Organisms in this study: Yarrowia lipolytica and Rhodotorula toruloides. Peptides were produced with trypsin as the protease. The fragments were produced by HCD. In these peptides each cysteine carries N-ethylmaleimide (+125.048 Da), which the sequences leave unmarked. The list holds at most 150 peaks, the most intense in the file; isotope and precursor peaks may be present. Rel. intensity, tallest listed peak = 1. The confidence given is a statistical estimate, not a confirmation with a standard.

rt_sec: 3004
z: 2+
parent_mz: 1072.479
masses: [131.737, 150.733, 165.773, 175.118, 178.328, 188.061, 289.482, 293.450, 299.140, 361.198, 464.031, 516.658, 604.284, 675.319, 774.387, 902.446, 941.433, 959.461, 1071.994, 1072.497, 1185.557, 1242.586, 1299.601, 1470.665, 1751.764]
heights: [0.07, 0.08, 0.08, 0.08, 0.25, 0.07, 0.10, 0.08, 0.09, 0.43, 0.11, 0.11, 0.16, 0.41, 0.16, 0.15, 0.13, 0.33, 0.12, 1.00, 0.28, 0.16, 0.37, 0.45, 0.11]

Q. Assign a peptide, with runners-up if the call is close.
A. {"SGWGASQGNGGPEGGAVAQDWR": "99%"}

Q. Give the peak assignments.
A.
- 175.118: y(1)
- 361.198: y(2)
- 604.284: y(4)
- 675.319: y(5)
- 774.387: y(6)
- 902.446: y(8)
- 959.461: y(9)
- 1185.557: y(11)
- 1242.586: y(12)
- 1299.601: y(13)
- 1470.665: y(15)

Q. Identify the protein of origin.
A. Small RNA 2'-O-methyltransferase (FGENESH: predicted gene_15.50, A0A0K3CPK1, Rhodotorula toruloides), residues 620 to 641.